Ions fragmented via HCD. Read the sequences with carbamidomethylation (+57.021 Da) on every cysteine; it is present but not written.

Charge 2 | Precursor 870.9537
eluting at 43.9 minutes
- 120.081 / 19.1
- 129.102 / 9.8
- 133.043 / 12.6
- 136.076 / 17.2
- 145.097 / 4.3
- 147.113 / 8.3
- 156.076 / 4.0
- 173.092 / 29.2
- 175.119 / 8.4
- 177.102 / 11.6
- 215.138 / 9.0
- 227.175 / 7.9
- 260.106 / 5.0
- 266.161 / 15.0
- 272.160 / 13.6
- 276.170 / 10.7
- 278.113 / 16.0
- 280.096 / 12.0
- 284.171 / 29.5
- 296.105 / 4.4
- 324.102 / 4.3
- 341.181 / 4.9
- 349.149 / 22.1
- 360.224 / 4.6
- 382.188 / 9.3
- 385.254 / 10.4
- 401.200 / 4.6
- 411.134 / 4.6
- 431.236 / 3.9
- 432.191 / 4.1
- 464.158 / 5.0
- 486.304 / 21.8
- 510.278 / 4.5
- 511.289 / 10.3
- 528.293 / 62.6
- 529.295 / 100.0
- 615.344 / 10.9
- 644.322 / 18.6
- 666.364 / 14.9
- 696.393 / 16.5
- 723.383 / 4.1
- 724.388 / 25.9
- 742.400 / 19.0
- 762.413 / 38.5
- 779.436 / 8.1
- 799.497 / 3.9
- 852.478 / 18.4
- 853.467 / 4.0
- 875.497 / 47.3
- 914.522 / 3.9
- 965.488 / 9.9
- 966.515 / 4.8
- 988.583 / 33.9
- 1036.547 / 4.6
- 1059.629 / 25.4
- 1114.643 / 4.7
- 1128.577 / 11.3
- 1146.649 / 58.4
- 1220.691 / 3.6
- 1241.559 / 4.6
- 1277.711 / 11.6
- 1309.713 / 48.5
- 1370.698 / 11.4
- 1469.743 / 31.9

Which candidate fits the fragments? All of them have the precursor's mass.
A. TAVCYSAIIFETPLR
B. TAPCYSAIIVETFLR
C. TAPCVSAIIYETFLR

TAVCYSAIIFETPLR, listed as A.

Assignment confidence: 99%
Labelled peaks:
  120.081 imm(F)
  133.043 imm(C(cam))
  136.076 imm(Y)
  145.097 a2
  173.092 b2
  175.119 y1
  227.175 II internal
  260.106 VC internal
  272.160 b3
  296.105 CY-CO internal
  324.102 CY internal
  385.254 y3
  411.134 CYS internal
  432.191 b4
  486.304 y4
  615.344 y5
  762.413 y6
  875.497 y7
  988.583 y8
  1146.649 y10
  1309.713 y11
  1469.743 y12